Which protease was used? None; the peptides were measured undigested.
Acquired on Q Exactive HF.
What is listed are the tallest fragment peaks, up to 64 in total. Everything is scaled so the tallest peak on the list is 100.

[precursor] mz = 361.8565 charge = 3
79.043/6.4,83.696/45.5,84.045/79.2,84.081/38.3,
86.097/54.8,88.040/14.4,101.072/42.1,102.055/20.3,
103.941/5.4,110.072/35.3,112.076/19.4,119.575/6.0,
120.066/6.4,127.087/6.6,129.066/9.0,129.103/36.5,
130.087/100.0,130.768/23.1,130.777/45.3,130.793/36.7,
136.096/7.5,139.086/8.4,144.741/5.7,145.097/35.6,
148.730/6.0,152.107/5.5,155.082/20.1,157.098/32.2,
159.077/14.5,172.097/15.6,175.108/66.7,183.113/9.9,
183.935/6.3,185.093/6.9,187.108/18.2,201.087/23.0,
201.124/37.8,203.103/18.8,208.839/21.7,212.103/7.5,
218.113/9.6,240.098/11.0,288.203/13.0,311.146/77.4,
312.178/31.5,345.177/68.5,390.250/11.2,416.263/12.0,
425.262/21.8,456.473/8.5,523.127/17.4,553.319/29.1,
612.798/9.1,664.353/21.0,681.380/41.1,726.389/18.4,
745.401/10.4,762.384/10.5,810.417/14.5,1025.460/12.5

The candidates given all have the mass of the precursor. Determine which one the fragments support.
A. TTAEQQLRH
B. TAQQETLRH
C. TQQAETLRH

A; TTAEQQLRH.

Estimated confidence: very high
Assigned peaks:
mz,ion
84.045,imm(E-H2O)
86.097,imm(L/I)
101.072,imm(Q)
102.055,imm(E)
110.072,imm(H)
175.108,a(2)
185.093,b(2)-H2O
203.103,b(2)
312.178,y(2)
425.262,y(3)
553.319,y(4)
664.353,y(5)-NH3
681.380,y(5)
810.417,y(6)